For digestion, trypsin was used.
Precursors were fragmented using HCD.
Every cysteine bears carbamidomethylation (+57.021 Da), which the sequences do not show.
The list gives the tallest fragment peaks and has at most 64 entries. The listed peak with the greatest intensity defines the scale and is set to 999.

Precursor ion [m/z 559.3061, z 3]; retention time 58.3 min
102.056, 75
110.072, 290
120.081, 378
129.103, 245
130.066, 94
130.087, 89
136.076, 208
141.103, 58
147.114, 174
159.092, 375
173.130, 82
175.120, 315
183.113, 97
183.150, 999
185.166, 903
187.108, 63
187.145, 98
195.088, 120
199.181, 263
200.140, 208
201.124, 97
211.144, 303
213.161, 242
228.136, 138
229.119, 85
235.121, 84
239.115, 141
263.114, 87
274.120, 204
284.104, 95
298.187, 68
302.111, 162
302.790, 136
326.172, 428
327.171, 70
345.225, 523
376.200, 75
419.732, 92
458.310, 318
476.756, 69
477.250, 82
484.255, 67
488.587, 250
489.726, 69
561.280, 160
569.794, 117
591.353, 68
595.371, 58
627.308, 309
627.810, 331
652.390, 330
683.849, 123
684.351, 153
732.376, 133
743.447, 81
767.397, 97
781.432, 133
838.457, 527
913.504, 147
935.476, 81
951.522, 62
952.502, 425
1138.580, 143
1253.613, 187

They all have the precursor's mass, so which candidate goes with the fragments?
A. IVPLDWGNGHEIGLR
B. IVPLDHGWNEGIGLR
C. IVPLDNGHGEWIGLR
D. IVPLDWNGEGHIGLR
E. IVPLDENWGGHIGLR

(D)
b and y ions matched to peaks: 13 for A, 10 for B, 11 for C, 18 for D and 13 for E.

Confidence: secure, 99%
Interpreted peaks: int. PL-CO = 183.150; a2+ = 185.166; b7+ = 838.457; y3+ = 345.225; int. PLD = 326.172; y9+ = 952.502; imm W = 159.092; y11++ isotope = 627.810; y6+ = 652.390; y4+ = 458.310; y1+ = 175.120; y11++ = 627.308; int. PL = 211.144; imm H = 110.072; y13+++ = 488.587; b2+ = 213.161; y11+ = 1253.613; y10-NH3++ = 561.280; y12++ isotope = 684.351; y10+ = 1138.580; y13++ = 732.376; y7+ = 781.432; y12++ = 683.849; int. GH = 195.088; y10++ = 569.794; int. LD-CO = 201.124; y8++ = 419.732; int. LD = 229.119; y9-NH3+ = 935.476; imm E = 102.056; y9++ = 476.756; y5++ = 298.187; y5+ = 595.371